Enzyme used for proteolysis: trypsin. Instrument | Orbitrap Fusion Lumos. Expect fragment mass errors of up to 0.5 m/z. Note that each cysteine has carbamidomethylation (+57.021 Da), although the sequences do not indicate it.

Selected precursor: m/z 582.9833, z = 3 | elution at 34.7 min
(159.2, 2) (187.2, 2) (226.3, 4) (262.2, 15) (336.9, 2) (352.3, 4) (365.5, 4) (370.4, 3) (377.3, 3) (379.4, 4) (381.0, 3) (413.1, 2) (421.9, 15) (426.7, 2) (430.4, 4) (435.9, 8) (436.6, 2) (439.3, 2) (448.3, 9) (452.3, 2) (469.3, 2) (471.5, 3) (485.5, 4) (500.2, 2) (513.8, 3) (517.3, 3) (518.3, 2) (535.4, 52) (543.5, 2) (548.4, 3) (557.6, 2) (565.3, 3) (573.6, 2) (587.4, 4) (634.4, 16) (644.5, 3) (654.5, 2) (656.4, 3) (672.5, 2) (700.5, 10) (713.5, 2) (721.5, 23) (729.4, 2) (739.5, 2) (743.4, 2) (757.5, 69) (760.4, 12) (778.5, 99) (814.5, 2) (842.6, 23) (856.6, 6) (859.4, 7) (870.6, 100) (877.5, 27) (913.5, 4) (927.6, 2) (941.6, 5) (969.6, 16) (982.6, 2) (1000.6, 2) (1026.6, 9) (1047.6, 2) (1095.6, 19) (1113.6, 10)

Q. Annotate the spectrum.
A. 262.2 y2+ +SR; 377.3 y3+ +D; 448.3 y4+ +A; 535.4 y5+ +S; 634.4 y6+ +V; 721.5 y7+ +S; 778.5 y8+ +G; 877.5 y9+ +V; 1047.6 y11+ +GI; 587.4 b5+; 700.5 b6+ +L; 757.5 b7+ +G; 379.4 b7++; 870.6 b8+ +I; 435.9 b8++; 969.6 b9+ +V; 485.5 b9++; 1026.6 b10+ +G; 513.8 b10++; 1113.6 b11+ +S; 517.3 y5-H2O+; 760.4 y8-H2O+; 739.5 b7-H2O+; 1095.6 b11-H2O+; 548.4 b11-H2O++; 672.5 a6+; 842.6 a8+

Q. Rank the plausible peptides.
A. TDRTLLGIVGSVSADSR
Estimated confidence: 99%

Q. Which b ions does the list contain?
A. b5, b6, b7, b8, b9, b10 and b11.